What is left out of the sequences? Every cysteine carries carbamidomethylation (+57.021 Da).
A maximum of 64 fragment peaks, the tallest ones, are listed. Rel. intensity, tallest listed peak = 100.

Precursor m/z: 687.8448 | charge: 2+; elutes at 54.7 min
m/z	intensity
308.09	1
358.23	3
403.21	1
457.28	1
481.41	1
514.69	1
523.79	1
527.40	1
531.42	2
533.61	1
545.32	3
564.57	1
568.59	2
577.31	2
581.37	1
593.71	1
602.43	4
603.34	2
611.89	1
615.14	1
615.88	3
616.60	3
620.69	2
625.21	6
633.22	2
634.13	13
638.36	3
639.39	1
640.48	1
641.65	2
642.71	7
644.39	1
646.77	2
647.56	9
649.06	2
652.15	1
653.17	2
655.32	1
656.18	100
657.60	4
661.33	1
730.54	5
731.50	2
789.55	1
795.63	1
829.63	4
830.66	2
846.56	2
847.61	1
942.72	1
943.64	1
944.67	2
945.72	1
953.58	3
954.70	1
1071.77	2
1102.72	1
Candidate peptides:
  M[+15.9949]REFTLFSATR [90%]
Modifications: oxidation on M1
Elemental formula: C60H95N17O18S
Monoisotopic mass: 1373.6762 Da
Precursor mass error: -0.8 ppm
Intensity explained: 0%
Observed mass: 1373.675 Da
Stretches of unproven order: M1-R11
Fragment annotation: no ion series assigned

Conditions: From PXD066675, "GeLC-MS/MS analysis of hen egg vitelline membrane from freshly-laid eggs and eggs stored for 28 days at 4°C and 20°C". Biological source: Gallus gallus. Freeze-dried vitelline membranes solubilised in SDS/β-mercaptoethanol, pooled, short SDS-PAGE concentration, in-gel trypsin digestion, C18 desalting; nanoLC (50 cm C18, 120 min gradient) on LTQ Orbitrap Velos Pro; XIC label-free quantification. The sample: strain: Lohmann Tradition laying hens; material: egg vitelline membrane; time: 28 days storage; treatment: storage at 4 °C. Enzyme: trypsin. These spectra were measured on LTQ Orbitrap Velos. Fragment masses are of low resolution, good to about 0.5 m/z.